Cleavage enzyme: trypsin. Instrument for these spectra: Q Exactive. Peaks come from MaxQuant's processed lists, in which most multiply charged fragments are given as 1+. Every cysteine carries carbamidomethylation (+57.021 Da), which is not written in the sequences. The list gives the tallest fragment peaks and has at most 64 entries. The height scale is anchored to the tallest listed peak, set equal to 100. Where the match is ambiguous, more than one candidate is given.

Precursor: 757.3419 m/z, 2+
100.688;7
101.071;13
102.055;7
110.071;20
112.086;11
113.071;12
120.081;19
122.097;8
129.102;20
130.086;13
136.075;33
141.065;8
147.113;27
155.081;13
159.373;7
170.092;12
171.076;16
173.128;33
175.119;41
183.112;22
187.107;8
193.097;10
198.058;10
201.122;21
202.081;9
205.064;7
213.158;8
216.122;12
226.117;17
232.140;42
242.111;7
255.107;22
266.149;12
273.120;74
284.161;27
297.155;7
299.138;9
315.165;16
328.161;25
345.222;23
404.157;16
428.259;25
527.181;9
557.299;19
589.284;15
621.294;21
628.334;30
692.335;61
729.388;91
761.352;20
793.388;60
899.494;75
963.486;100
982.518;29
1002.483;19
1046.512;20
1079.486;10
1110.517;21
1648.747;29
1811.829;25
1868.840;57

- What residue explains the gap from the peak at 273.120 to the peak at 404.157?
  The residue mass of methionine (M) is 131.040, which matches the gap of 131.037.

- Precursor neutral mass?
  A neutral mass of 1512.669 Da follows from (m/z − 1.00728) × 2.

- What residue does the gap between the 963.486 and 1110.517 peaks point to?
  The distance between the peaks is 147.031, which fits the residue mass of methionine (M) with oxidation, 147.035.

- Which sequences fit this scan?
  ASNMM(ox)GLTAEM(ox)LGR (very high, 99%)

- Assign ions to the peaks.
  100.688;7 [n/a]
101.071;13 [n/a]
102.055;7 [immonium E]
110.071;20 [n/a]
112.086;11 [immonium R-NH3]
113.071;12 [n/a]
120.081;19 [n/a]
122.097;8 [n/a]
129.102;20 [n/a]
130.086;13 [n/a]
136.075;33 [n/a]
141.065;8 [b2-H2O+]
147.113;27 [n/a]
155.081;13 [n/a]
159.373;7 [n/a]
170.092;12 [n/a]
171.076;16 [n/a]
173.128;33 [n/a]
175.119;41 [y1+]
183.112;22 [n/a]
187.107;8 [n/a]
193.097;10 [n/a]
198.058;10 [n/a]
201.122;21 [n/a]
202.081;9 [n/a]
205.064;7 [n/a]
213.158;8 [n/a]
216.122;12 [n/a]
226.117;17 [n/a]
232.140;42 [y2+]
242.111;7 [n/a]
255.107;22 [b3-H2O+]
266.149;12 [n/a]
273.120;74 [b3+]
284.161;27 [n/a]
297.155;7 [n/a]
299.138;9 [n/a]
315.165;16 [n/a]
328.161;25 [n/a]
345.222;23 [y3+]
404.157;16 [b4+]
428.259;25 [y4-CH4SO+]
527.181;9 [n/a]
557.299;19 [y5-CH4SO+]
589.284;15 [n/a]
621.294;21 [y5+]
628.334;30 [y6-CH4SO+]
692.335;61 [y6+]
729.388;91 [y7-CH4SO+]
761.352;20 [n/a]
793.388;60 [y7+]
899.494;75 [y9-CH4SO+]
963.486;100 [y9+]
982.518;29 [n/a]
1002.483;19 [n/a]
1046.512;20 [n/a]
1079.486;10 [n/a]
1110.517;21 [y10+]
1648.747;29 [n/a]
1811.829;25 [n/a]
1868.840;57 [n/a]

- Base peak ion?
  The signal at m/z 963.486 is annotated y9+: the last 9 residues (GLTAEMLGR), charge 1+.

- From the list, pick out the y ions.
  y1, y2, y3, y5, y6, y7, y9 and y10.